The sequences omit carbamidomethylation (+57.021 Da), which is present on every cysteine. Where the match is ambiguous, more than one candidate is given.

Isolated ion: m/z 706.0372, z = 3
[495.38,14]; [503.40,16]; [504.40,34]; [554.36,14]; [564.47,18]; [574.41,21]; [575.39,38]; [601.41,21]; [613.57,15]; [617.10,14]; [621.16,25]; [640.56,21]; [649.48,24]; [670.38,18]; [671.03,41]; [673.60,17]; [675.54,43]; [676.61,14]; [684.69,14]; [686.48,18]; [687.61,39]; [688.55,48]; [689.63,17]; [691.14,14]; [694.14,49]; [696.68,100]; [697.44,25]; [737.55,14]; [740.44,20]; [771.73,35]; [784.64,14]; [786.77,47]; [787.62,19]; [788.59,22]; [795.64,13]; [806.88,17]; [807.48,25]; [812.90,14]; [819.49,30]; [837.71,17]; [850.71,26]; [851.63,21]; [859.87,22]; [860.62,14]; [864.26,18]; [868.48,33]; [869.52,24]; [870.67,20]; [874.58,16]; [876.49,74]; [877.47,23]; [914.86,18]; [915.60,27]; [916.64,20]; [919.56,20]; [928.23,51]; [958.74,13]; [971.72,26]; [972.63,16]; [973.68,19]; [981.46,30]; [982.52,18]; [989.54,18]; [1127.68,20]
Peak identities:
y_9++ 495.38
y_4+ 504.40
b_10++ 564.47
y_5+ 575.39
b_11++ 621.16
b_6+ or b_12-H2O++ 640.56
b_12++ or y_17+++ 649.48
b_14++ 771.73
y_14++ 795.64
y_7+ 819.49
b_16++ 850.71
y_8+ 876.49
y_8+ isotope 877.47
b_18++ 971.72
y_17++ 973.68
y_9+ 989.54
b_10+ 1127.68
Candidates, best first:
- IGNIEIKDIMLGDEASELR, very high, 99%
Chemical formula: C90H154N24O32S | Monoisotopic mass: 2115.0882 Da | Precursor error: +0.8 ppm | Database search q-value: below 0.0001 | Order not fixed by the main ion series: I1-G2, N3-E5, I6-M10, D13-E14, E17-L18

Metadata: The sample originates from Magallana gigas. Sample conditions: material: gill mitochondria; extract: phosphoprotein-enriched mitochondrial proteins. Proteolytic enzyme: trypsin. Fragment m/z values are accurate only to about 0.5.